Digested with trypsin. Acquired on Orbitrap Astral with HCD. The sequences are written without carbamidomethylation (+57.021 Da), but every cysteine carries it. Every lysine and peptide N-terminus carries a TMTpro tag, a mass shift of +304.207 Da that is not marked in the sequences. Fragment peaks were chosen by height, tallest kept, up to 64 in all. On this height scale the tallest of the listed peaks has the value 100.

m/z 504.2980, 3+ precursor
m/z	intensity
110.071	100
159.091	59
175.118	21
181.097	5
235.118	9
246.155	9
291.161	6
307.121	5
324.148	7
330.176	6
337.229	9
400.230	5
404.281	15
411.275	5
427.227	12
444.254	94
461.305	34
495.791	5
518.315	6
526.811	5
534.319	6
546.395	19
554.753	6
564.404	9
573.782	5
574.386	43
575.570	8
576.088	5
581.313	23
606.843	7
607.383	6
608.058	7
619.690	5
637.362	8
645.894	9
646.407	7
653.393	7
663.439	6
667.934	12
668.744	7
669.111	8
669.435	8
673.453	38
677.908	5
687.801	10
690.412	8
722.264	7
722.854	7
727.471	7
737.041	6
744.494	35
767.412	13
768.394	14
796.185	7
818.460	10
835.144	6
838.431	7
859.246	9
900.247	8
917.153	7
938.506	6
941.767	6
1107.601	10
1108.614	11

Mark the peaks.
175.118 -> y1 +R, 246.155 -> y2 +A, 444.254 -> y4 +PT, 581.313 -> y5 +H, 291.161 -> y5^2+, 838.431 -> y7 +AW, 1107.601 -> y10 +GIV, 404.281 -> b1 +V, 461.305 -> b2 +G, 574.386 -> b3 +I, 673.453 -> b4 +V, 744.494 -> b5 +A, 534.319 -> b7^2+ +WH, 330.176 -> y3-17, 427.227 -> y4-17, 546.395 -> a3, 235.118 -> int(HP), 110.071 -> immonium H, 159.091 -> immonium W, 1108.614 -> y10 iso1

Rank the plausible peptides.
VGIVAWHPTAR - confident

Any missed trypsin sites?
Zero missed sites.

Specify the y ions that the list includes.
y1, y2, y4, y5, y7 and y10.